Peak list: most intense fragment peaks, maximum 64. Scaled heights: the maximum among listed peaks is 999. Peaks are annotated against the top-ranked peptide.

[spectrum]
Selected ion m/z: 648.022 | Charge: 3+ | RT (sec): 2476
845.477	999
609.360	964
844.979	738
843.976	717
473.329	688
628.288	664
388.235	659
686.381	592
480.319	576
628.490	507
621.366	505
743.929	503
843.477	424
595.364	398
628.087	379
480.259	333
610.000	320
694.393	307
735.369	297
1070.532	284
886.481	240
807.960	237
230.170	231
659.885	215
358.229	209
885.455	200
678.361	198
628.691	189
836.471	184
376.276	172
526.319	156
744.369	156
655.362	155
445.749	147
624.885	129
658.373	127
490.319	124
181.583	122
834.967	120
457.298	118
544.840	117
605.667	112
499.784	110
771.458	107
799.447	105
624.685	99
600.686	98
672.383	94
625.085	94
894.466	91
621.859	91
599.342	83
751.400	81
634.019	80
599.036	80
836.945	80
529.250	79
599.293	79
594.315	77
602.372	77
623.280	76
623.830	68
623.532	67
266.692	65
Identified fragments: 376.276 = y1 +K[TMT6plex] | 473.329 = y2 +P | 602.372 = y3 +E | 480.319 = y4++ +K[TMT6plex] | 544.840 = y5++ +E | 595.364 = y6++ +T | 659.885 = y7++ +E | 358.229 = b1 +[TMT6plex]-Q | 457.298 = b2 +V | 735.369 = b8++ | 694.393 = y8-H3PO4++ | 743.929 = y9-H3PO4++ | 526.319 = b3-H3PO4 | 655.362 = b4-H3PO4 | 885.455 = b6-H3PO4 | 621.859 = b7-H3PO4++ | 686.381 = b8-H3PO4++ | 230.170 = whole tag
Shortlist: {"[TMT6plex]-QVS[Phospho]ETEK[TMT6plex]EPK[TMT6plex]": "near certain"}
Mods: a TMT 6/10/11-plex tag on the N-terminus, phosphorylation on S3, a TMT 6/10/11-plex tag on K7 and a TMT 6/10/11-plex tag on K10; Theoretical neutral mass: 1941.0429 Da; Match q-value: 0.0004; Taxon: Plasmodium falciparum; Measured neutral mass: 1941.044 Da

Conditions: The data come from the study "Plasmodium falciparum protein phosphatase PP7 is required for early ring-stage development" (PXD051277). Origin (species): Plasmodium falciparum 3D7. Recorded for this sample: strain: 3D7 DiCre PP7-HA:loxP; material: schizonts (saponin-lysed parasite pellet); medium: RPMI 1640 with Albumax II in human erythrocytes; extract: SMOAC phosphopeptide enrichment, basic reversed-phase fractionation; tmt channels: vehicle (DMSO) vs rapamycin-induced PP7 disruption, 5 each; fraction: fraction 4. Enzyme used for proteolysis: trypsin. Tandem mass spectra were obtained on Orbitrap Eclipse by means of CID fragmentation.